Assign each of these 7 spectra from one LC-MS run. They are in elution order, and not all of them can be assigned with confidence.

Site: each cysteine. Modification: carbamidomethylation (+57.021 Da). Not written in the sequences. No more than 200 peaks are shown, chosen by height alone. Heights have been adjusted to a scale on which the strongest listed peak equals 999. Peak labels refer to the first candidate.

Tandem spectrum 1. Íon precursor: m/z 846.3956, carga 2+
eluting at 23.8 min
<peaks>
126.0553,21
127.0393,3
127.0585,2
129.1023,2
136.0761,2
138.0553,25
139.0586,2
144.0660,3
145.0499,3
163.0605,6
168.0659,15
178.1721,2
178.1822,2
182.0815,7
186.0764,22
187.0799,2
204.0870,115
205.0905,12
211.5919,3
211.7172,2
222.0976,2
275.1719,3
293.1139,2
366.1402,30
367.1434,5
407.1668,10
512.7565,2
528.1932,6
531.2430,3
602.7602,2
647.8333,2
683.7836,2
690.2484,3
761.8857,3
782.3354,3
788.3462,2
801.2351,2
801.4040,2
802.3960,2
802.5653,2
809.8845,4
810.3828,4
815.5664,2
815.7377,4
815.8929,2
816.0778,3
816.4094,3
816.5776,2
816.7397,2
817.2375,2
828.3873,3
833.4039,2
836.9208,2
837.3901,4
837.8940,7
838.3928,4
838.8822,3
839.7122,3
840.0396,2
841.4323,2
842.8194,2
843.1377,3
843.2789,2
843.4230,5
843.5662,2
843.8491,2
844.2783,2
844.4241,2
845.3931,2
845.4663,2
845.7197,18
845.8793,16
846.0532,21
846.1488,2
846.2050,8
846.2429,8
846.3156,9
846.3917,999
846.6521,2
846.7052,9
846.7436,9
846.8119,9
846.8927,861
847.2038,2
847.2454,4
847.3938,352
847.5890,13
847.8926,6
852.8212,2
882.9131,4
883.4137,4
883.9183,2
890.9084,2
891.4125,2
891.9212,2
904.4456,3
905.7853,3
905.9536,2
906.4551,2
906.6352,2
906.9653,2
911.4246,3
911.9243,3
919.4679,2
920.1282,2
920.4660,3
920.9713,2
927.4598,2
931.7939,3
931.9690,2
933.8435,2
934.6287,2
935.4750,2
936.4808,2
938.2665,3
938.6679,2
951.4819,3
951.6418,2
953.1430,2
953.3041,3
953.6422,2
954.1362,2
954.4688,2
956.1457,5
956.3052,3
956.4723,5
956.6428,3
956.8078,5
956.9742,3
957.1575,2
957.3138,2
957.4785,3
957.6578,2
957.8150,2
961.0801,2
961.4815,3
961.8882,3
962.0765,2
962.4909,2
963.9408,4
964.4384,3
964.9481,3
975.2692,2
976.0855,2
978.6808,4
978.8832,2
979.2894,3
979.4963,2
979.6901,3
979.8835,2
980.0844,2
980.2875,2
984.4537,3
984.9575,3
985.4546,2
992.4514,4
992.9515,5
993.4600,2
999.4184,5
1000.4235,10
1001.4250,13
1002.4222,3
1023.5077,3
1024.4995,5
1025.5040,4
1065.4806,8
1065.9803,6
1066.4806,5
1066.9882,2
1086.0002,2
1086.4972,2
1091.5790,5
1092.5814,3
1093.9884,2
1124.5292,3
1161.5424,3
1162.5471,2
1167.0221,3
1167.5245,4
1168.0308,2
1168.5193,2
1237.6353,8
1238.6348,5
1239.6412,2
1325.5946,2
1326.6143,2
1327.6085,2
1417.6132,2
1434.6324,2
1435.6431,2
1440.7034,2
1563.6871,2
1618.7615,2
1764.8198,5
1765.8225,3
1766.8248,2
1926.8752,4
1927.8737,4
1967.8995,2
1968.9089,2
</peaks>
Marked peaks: 275.1719 [y3], 833.4039 [y9], 904.4456 [y10], 1161.5424 [y13], 1434.6324 [y16], 1563.6871 [y17], 531.2430 [b5], 788.3462 [b8], 1417.6132 [b15], 129.1023 [y1-18], 837.3901 [precursor-18^2], 846.3917 [precursor^2], 837.8940 [precursor-18^2 13C], 838.3928 [precursor-18^2 13C2], 1162.5471 [y13 13C], 1435.6431 [y16 13C]
Best hit: KESGEGAEAEGATAEGAK 0.90
Chemical formula: C67H110N20O31

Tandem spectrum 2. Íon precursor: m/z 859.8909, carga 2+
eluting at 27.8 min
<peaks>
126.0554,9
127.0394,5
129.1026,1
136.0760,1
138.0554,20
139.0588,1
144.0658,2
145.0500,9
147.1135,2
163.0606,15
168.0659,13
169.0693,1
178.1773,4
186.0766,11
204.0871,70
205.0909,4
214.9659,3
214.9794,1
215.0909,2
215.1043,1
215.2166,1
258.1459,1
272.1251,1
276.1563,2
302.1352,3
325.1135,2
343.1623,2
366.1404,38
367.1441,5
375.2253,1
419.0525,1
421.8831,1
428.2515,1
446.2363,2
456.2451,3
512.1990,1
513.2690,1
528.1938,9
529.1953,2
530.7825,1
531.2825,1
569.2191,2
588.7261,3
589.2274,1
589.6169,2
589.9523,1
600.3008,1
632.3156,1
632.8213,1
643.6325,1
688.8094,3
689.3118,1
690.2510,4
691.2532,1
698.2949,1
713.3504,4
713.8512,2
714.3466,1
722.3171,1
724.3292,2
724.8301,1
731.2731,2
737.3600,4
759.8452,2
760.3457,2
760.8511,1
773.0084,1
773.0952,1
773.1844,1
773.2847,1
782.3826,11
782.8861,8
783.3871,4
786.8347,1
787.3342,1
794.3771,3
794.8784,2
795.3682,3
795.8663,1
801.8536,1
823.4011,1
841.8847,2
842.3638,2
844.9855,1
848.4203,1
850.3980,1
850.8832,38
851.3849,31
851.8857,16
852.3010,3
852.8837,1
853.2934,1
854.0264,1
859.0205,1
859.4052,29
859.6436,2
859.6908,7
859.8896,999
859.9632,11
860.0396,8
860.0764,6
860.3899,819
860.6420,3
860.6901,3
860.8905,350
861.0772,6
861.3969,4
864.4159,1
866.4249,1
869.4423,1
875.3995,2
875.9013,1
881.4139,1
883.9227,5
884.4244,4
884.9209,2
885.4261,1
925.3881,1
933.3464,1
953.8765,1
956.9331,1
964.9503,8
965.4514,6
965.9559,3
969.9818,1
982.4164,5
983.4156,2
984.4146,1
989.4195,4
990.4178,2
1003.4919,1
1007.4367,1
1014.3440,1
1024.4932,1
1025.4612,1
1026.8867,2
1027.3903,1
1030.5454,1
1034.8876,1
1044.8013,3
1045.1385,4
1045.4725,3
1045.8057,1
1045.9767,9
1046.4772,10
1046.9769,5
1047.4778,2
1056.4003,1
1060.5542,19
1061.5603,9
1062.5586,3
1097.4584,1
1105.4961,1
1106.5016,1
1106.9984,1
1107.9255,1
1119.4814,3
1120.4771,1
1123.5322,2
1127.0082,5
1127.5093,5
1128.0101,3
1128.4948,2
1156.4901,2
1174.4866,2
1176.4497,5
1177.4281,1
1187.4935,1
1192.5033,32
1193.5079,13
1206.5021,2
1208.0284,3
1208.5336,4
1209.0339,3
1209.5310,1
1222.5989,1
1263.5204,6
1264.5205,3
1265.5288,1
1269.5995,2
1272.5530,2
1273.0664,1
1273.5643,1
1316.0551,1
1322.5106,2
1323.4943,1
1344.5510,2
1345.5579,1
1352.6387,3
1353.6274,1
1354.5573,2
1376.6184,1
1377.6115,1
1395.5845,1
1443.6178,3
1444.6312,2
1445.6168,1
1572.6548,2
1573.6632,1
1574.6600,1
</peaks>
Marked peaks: 147.1135 [y1], 276.1563 [y2], 375.2253 [y3], 925.3881 [y8], 982.4164 [y9], 1119.4814 [y10], 1206.5021 [y11], 1263.5204 [y12], 1376.6184 [y13], 688.8094 [y13^2], 724.3292 [y14^2], 759.8452 [y15^2], 795.3682 [y16^2], 272.1251 [b3], 343.1623 [b4], 456.2451 [b5], 513.2690 [b6], 600.3008 [b7], 737.3600 [b8], 794.3771 [b9], 881.4139 [b10], 1344.5510 [b14], 1443.6178 [b15], 722.3171 [b15^2], 1572.6548 [b16], 786.8347 [b16^2], 129.1026 [y1-18], 258.1459 [y2-18], 428.2515 [a5], 850.8832 [precursor-18^2], 859.8896 [precursor^2], 689.3118 [y13^2 13C], 724.8301 [y14^2 13C], 760.3457 [y15^2 13C], 760.8511 [y15^2 13C2], 787.3342 [b16^2 13C], 795.8663 [y16^2 13C], 851.3849 [precursor-18^2 13C], 851.8857 [precursor-18^2 13C2], 983.4156 [y9 13C], 984.4146 [y9 13C2], 1120.4771 [y10 13C], 1264.5205 [y12 13C], 1265.5288 [y12 13C2], 1345.5579 [b14 13C], 1377.6115 [y13 13C], 1444.6312 [b15 13C], 1573.6632 [b16 13C], 1574.6600 [b16 13C2]
Best hit: EAAALGSHGSCSSEVEK 0.99
Chemical formula: C68H111N21O29S

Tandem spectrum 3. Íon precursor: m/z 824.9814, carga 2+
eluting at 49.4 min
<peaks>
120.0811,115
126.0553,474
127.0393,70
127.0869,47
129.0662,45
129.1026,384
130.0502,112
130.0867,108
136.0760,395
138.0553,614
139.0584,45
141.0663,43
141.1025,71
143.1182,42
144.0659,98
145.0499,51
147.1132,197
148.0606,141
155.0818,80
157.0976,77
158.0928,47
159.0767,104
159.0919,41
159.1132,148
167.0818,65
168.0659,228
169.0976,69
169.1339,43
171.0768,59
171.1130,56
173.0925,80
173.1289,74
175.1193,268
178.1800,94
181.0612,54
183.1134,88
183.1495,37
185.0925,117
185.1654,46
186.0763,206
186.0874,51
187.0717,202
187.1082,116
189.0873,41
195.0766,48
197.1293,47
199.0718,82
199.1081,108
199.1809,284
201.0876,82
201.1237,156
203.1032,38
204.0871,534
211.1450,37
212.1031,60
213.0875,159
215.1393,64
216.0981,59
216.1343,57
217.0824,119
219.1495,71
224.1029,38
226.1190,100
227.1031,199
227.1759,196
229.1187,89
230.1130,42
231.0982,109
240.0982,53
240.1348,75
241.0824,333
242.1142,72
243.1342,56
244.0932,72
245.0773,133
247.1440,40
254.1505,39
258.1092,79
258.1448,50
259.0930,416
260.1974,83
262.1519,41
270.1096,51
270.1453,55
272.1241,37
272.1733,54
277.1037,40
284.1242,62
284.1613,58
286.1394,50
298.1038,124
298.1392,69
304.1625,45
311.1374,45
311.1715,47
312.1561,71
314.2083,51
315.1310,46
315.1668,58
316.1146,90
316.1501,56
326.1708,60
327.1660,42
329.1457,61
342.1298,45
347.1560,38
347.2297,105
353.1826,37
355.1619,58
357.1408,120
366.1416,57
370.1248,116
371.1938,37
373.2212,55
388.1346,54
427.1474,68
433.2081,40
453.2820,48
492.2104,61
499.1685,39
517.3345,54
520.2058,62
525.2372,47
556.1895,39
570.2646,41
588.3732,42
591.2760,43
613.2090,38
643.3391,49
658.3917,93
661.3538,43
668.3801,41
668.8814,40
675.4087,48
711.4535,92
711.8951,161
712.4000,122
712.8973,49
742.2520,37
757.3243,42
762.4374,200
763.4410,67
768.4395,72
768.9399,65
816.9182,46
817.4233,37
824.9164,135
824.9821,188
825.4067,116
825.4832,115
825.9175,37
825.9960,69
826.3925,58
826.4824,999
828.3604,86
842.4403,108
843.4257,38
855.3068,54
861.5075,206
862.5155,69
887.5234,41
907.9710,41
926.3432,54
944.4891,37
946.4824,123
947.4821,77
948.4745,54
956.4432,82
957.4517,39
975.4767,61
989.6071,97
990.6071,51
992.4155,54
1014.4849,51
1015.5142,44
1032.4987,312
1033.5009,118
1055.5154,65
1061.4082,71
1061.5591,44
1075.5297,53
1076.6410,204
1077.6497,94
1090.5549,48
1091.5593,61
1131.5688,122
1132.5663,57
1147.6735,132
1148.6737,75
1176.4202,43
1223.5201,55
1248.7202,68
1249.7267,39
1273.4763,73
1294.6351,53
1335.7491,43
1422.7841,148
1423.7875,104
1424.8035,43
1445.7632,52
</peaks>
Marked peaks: 147.1132 [y1], 260.1974 [y2], 347.2297 [y3], 517.3345 [y5], 588.3732 [y6], 675.4087 [y7], 762.4374 [y8], 861.5075 [y9], 989.6071 [y10], 1076.6410 [y11], 1147.6735 [y12], 1248.7202 [y13], 1335.7491 [y14], 668.3801 [y14^2], 1422.7841 [y15], 711.8951 [y15^2], 768.4395 [y16^2], 227.1759 [b2], 314.2083 [b3], 887.5234 [b9], 129.1026 [y1-18], 130.0867 [y1-17], 199.1809 [a2], 824.9821 [precursor^2], 668.8814 [y14^2 13C], 712.4000 [y15^2 13C], 712.8973 [y15^2 13C2], 763.4410 [y8 13C], 768.9399 [y16^2 13C], 825.4832 [precursor^2 13C], 862.5155 [y9 13C], 990.6071 [y10 13C], 1077.6497 [y11 13C], 1148.6737 [y12 13C], 1249.7267 [y13 13C], 1423.7875 [y15 13C]
Best hit: ILSSTASKVSSAGLSLK 0.99
Chemical formula: C71H129N19O25

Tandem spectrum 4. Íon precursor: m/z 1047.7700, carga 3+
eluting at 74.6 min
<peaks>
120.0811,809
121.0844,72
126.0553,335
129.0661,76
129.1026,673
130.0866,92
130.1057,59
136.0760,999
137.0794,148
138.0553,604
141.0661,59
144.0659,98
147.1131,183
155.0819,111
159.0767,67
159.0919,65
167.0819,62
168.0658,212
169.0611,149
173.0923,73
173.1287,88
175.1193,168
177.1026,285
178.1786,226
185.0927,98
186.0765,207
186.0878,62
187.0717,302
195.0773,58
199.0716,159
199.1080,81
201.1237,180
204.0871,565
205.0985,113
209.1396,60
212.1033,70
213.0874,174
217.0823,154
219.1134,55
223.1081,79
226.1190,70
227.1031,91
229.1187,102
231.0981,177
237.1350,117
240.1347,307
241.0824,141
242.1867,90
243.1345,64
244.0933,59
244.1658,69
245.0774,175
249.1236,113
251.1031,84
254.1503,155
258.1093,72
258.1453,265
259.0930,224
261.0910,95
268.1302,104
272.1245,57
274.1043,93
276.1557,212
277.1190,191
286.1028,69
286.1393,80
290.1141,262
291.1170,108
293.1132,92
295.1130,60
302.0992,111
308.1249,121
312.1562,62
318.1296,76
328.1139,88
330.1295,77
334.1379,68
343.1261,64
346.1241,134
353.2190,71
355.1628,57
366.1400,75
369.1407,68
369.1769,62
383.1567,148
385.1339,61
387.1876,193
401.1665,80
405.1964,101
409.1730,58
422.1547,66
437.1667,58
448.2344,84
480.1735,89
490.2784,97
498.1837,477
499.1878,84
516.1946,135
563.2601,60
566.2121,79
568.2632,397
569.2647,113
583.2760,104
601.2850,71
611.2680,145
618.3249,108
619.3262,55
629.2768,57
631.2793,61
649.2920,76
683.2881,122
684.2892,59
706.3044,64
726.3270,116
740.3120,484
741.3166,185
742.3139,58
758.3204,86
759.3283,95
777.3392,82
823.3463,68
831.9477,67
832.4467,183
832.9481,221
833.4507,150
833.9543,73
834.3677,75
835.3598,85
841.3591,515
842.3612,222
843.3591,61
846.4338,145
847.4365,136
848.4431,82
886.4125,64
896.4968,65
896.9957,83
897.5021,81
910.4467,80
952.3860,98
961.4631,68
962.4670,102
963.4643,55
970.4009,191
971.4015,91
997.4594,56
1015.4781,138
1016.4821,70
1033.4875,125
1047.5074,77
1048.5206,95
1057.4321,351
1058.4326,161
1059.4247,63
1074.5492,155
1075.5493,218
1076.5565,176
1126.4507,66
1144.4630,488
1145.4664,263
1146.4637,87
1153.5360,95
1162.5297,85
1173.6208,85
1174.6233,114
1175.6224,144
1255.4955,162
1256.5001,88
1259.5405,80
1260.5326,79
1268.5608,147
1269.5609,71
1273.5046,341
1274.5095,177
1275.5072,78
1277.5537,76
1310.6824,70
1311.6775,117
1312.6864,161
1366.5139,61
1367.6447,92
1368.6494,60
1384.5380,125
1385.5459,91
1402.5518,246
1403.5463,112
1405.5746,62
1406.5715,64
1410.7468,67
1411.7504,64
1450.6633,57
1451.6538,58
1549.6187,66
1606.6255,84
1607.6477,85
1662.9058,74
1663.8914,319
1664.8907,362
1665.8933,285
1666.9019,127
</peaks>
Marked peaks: 147.1131 [y1], 276.1557 [y2], 405.1964 [y3], 568.2632 [y4], 683.2881 [y5], 740.3120 [y6], 841.3591 [y7], 970.4009 [y8], 1057.4321 [y9], 1144.4630 [y10], 1273.5046 [y11], 1402.5518 [y12], 1549.6187 [y13], 1606.6255 [y14], 186.0878 [b2], 129.1026 [y1-18], 130.0866 [y1-17], 258.1453 [y2-18], 387.1876 [y3-18], 823.3463 [y7-18], 952.3860 [y8-18], 1126.4507 [y10-18], 1255.4955 [y11-18], 1384.5380 [y12-18], 169.0611 [b2-17], 268.1302 [b3-17], 258.1093 [internal EGA], 274.1043 [internal TGD], 286.1393 [internal GVE], 302.0992 [internal DEG], 318.1296 [internal SET], 328.1139 [internal EDT-18], 334.1379 [internal GFE], 346.1241 [internal EDT], 401.1665 [internal GVED], 422.1547 [internal YEE], 437.1667 [internal TGDY], 120.0811 [imm. F], 136.0760 [imm. Y], 121.0844 [imm. F 13C], 130.1057 [y1-18 13C], 137.0794 [imm. Y 13C], 569.2647 [y4 13C], 684.2892 [y5 13C], 741.3166 [y6 13C], 742.3139 [y6 13C2], 842.3612 [y7 13C], 843.3591 [y7 13C2], 971.4015 [y8 13C], 1058.4326 [y9 13C], 1145.4664 [y10 13C], 1146.4637 [y10 13C2], 1256.5001 [y11-18 13C], 1274.5095 [y11 13C], 1275.5072 [y11 13C2], 1385.5459 [y12-18 13C], 1403.5463 [y12 13C]
Best hit: QGVEDTEKFEDEGAGFEESSETGDYEEK 0.99
Chemical formula: C131H189N31O59

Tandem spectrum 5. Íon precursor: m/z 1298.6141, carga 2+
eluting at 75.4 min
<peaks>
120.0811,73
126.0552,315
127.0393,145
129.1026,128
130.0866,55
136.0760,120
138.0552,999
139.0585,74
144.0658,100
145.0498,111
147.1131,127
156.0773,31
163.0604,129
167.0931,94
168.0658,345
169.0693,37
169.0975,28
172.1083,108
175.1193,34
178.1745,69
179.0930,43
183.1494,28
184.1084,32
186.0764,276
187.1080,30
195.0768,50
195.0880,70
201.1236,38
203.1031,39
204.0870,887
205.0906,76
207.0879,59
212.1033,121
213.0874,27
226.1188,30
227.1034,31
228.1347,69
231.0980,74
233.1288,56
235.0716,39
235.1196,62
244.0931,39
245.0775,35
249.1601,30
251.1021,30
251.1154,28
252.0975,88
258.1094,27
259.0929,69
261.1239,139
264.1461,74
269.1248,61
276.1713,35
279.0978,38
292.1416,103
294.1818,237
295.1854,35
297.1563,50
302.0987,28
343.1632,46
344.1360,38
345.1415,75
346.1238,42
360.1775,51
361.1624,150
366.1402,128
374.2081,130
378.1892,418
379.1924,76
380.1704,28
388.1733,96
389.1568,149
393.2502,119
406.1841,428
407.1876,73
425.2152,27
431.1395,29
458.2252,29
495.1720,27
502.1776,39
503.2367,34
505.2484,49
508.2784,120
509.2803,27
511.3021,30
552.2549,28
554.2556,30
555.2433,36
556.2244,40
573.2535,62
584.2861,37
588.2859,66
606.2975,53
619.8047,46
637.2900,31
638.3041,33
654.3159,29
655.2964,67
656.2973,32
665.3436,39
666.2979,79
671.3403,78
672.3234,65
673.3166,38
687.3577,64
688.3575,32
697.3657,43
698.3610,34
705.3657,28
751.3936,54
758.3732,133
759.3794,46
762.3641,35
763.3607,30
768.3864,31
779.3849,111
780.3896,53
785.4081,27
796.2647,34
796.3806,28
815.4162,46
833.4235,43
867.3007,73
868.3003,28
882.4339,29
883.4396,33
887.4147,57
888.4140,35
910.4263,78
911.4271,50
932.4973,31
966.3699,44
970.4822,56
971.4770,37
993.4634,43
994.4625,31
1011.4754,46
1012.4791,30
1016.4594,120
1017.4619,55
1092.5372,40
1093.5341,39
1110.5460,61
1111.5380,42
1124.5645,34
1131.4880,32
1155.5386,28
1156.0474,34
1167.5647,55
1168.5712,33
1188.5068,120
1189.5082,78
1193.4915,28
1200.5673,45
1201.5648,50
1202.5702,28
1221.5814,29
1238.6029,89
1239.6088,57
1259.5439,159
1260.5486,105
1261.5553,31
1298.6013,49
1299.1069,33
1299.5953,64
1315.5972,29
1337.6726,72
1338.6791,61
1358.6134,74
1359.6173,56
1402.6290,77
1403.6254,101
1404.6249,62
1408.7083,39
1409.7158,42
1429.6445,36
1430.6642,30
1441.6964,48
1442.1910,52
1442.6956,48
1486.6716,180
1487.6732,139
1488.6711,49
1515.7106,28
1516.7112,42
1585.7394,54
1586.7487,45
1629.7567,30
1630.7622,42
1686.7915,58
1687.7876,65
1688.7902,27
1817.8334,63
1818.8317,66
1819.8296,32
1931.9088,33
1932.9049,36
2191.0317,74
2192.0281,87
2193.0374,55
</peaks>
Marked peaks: no ion series assigned
Best hit: unknown

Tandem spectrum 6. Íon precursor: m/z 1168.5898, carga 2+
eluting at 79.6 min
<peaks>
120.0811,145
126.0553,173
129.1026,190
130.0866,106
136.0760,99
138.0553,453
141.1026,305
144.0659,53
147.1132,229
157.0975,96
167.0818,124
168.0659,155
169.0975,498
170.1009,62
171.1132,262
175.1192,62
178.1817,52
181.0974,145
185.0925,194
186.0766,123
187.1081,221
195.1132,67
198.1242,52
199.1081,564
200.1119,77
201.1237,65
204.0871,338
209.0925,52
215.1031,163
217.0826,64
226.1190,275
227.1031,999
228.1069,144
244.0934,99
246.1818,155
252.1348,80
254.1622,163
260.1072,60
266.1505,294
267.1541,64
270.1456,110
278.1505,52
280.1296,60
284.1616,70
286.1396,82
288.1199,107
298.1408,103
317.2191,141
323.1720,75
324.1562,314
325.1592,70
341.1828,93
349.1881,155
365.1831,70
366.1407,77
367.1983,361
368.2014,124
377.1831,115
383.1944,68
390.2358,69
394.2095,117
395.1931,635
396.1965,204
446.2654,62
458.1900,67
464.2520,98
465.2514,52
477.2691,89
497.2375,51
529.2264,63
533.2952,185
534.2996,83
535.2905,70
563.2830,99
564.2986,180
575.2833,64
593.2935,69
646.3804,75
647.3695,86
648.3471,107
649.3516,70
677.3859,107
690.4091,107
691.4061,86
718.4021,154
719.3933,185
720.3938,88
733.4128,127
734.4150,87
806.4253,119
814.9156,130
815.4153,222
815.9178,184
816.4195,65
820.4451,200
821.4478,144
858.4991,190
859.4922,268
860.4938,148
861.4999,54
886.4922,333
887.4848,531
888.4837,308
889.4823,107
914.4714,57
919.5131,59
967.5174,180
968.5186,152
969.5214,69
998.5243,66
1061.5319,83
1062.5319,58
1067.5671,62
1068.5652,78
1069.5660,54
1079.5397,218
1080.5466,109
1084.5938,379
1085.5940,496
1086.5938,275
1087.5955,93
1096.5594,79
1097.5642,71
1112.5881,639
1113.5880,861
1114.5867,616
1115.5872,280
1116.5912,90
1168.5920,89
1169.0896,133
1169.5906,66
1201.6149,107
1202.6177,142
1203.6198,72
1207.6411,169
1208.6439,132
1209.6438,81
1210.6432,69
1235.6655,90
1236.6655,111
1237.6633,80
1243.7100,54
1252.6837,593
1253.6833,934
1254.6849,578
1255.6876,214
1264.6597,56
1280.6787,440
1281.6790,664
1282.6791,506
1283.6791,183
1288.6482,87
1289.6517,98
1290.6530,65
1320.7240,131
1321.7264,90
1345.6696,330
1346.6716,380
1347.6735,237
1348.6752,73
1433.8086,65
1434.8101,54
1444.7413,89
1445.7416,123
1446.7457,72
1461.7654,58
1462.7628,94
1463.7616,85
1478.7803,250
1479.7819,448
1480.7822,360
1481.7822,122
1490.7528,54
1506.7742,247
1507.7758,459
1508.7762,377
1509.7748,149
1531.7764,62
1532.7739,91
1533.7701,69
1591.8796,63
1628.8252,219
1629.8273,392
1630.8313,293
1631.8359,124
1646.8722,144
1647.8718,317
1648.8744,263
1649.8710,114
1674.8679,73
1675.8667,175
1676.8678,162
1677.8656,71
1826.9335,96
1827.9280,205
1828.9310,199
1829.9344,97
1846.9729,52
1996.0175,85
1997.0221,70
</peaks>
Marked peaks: 147.1132 [y1], 246.1818 [y2], 390.2358 [y4], 477.2691 [y5], 564.2986 [y6], 677.3859 [y7], 806.4253 [y8], 919.5131 [y9], 1079.5397 [y10], 1207.6411 [y11], 1320.7240 [y12], 1433.8086 [y13], 1591.8796 [y15], 1061.5319 [y21^2], 215.1031 [b2], 286.1396 [b3], 458.1900 [b5], 529.2264 [b6], 129.1026 [y1-18], 130.0866 [y1-17], 187.1081 [a2], 1168.5920 [precursor^2], 1080.5466 [y10 13C], 1169.0896 [precursor^2 13C], 1169.5906 [precursor^2 13C2], 1208.6439 [y11 13C], 1209.6438 [y11 13C2], 1210.6432 [y11 13C3], 1321.7264 [y12 13C], 1434.8101 [y13 13C]
Best hit: DVAGDASESALLKCIELSSGSVK 0.90
Chemical formula: C97H166N26O38S

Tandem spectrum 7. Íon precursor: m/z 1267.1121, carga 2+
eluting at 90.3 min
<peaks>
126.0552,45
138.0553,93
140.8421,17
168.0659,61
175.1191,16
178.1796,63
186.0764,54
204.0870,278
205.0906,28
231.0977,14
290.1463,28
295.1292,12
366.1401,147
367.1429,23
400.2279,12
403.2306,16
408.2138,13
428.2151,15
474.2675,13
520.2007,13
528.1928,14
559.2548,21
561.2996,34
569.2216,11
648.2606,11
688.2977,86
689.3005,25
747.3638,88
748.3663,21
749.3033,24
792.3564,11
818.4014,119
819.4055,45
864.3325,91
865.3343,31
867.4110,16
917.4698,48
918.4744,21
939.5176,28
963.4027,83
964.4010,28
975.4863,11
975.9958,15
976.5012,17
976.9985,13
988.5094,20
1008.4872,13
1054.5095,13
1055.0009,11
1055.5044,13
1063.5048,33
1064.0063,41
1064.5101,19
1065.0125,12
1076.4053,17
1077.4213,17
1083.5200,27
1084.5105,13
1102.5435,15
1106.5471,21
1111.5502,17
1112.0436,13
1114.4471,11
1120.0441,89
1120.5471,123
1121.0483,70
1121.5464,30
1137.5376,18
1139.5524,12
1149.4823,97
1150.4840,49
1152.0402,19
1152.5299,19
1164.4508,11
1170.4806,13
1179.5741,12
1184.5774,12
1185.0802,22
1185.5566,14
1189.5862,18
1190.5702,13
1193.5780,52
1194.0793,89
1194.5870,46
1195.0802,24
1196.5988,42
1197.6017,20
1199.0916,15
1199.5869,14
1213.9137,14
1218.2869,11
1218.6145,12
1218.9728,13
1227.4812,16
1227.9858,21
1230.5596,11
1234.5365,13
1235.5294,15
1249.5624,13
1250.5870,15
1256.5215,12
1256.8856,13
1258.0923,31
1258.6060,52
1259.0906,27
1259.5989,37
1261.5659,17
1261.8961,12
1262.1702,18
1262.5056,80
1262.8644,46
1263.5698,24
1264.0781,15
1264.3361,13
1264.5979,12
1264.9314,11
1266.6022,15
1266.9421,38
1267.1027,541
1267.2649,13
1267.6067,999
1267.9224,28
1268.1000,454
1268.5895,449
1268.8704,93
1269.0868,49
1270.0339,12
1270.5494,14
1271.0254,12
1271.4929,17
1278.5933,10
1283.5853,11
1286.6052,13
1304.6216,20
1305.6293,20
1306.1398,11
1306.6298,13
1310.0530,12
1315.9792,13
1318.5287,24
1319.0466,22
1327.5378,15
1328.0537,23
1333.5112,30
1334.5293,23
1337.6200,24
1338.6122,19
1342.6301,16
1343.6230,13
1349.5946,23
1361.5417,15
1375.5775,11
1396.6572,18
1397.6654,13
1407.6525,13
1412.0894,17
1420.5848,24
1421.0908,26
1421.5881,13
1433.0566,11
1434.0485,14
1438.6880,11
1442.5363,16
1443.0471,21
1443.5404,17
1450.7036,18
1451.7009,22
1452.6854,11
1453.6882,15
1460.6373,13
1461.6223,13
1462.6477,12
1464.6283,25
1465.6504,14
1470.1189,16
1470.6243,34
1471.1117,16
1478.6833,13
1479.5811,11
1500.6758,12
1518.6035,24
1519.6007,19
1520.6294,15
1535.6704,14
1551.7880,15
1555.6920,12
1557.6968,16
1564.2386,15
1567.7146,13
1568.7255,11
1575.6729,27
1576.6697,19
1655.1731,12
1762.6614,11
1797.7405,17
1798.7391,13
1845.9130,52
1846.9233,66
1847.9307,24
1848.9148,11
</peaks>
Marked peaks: 295.1292 [y2], 408.2138 [y3], 1008.4872 [y8], 1137.5376 [y9], 1337.6200 [y11], 1450.7036 [y12], 1845.9130 [y16], 428.2151 [b5], 559.2548 [b6], 688.2977 [b7], 1083.5200 [b11], 1196.5988 [b12], 1063.5048 [b20^2], 1120.0441 [b21^2], 1193.5780 [b22^2], 747.3638 [y6-18], 1249.5624 [y10-17], 1179.5741 [b12-17], 818.4014 [b16-18^2], 1054.5095 [b20-18^2], 1184.5774 [b22-18^2], 1258.0923 [precursor-18^2], 1258.6060 [precursor-17^2], 1267.1027 [precursor^2], 689.3005 [b7 13C], 748.3663 [y6-18 13C], 1064.0063 [b20^2 13C], 1064.5101 [b20^2 13C2], 1065.0125 [b20^2 13C3], 1120.5471 [b21^2 13C], 1121.0483 [b21^2 13C2], 1121.5464 [b21^2 13C3], 1185.0802 [b22-18^2 13C], 1194.0793 [b22^2 13C], 1194.5870 [b22^2 13C2], 1195.0802 [b22^2 13C3], 1197.6017 [b12 13C], 1267.6067 [precursor^2 13C], 1268.1000 [precursor^2 13C2], 1338.6122 [y11 13C], 1451.7009 [y12 13C], 1846.9233 [y16 13C], 1847.9307 [y16 13C2]
Best hit: AAGEVMEPANLLAEEKDEDLLFE 0.90
Chemical formula: C110H173N25O41S

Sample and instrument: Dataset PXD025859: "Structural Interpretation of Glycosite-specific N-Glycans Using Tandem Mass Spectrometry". Experimental condition: organism: Mus musculus; material: brain; treatment: sialidase. Cleavage enzyme: trypsin. Peptides were fragmented with HCD and the spectra were recorded on Orbitrap Fusion Lumos.